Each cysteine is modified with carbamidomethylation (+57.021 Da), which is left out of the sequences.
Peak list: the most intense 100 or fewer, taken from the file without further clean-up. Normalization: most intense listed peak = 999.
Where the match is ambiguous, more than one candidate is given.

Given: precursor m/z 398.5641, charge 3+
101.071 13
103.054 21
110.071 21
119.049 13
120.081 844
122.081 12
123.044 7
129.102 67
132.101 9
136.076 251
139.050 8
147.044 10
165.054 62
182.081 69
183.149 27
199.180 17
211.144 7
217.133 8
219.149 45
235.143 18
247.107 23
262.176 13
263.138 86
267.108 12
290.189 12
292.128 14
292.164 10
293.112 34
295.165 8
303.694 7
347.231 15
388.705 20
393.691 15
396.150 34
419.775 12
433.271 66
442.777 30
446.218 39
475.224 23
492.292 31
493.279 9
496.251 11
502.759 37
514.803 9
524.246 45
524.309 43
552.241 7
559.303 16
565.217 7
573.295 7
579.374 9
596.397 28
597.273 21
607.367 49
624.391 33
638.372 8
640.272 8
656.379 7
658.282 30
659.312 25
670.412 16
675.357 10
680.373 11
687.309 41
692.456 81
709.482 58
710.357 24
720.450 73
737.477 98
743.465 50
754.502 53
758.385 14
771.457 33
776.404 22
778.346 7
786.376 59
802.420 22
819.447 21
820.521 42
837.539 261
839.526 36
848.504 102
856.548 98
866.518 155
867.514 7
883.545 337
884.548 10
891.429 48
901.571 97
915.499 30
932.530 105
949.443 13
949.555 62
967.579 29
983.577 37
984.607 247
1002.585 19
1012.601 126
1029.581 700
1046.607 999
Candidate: FPIRRTLQY
Confidence in the match: confident
PTMs: none | Monoisotopic mass: 1192.6717 Da | Precursor mass error: -1.0 ppm | Matched intensity: 57% | Cleavages seen: 7 of 8 | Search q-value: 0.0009 | Measured neutral mass: 1192.670 Da
Matched peaks:
ion	m/z
y1+	182.081
y5+	680.373
y7+	949.555
y8+	1046.607
b5+	670.412
b6+	771.457
b7++	442.777
b8+	1012.601
y2-H2O+	292.128
y2-NH3+	293.112
y6-NH3+	819.447
y7-NH3+	932.530
y8-NH3+	1029.581
y8-H2O++	514.803
a2+	217.133
a6+	743.465
a8+	984.607
int PI-CO	183.149
int PI	211.144
int PIRRT	624.391
int PIRRTL	737.477
Imm-Q	101.071
Imm-F	120.081
Imm-Y	136.076

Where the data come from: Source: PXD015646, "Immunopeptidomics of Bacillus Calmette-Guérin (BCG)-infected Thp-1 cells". The workflow contained no protease digestion step. MS used: Orbitrap Fusion Lumos.